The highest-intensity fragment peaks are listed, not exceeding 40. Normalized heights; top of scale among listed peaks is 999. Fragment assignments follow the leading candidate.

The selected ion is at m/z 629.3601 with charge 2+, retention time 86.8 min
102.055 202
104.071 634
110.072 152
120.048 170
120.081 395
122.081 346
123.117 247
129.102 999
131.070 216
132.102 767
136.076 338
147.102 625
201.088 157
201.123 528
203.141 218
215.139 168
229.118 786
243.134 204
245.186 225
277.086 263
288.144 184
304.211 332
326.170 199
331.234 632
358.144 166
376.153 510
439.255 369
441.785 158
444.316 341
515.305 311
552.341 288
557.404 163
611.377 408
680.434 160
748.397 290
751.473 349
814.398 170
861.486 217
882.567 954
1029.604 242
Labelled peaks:
  102.055 immonium E
  132.102 y1
  201.123 a2
  203.141 y2
  229.118 b2
  277.086 EM(+15.99) internal
  326.170 PDI internal
  331.234 y3
  358.144 b3-H2O
  376.153 b3
  439.255 PDII internal
  441.785 y8²⁺
  444.316 y4
  515.305 y9²⁺
  552.341 PDIII internal
  557.404 y5
  680.434 PDIIIK internal
  814.398 b7
  882.567 y8
  1029.604 y9
Putative peptide: VEM(+15.99)PDIIIKAL - 99%
Modified residues: oxidation on M3
Formula: C57H100N12O17S
Theoretical neutral mass: 1256.7050 Da
Intensity explained: 53%
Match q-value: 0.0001
From protein: Tuberin (TSC2, P49815)
Location: 813-823
Taxon: Homo sapiens
Precursor neutral mass: 1256.706 Da
Residues whose order the peaks leave open: V1-E2, P4-I6

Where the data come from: The analysed material came from Homo sapiens. Experimental condition: strain: HMy2.C1R transfected with HLA-B*40:02; material: B lymphoblastoid cells; extract: HLA class I-bound peptides (W6/32 immunoaffinity, acid elution). Which protease was used? None; the peptides were measured undigested. The spectra come from Q Exactive, and fragmentation was by HCD.